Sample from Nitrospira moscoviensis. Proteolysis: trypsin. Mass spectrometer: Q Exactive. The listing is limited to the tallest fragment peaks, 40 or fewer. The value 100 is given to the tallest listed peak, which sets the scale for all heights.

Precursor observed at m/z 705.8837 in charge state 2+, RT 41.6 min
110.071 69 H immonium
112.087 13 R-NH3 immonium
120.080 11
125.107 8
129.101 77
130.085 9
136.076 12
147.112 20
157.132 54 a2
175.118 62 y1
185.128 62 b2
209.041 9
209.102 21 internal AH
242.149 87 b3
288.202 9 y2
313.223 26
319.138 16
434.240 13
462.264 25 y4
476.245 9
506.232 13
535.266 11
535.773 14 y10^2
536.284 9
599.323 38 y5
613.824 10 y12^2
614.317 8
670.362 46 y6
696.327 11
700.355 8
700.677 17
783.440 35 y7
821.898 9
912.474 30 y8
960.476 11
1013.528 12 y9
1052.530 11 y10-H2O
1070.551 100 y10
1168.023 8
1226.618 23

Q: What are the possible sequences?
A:
#1 ALGVGTELAHSSIR - 0.99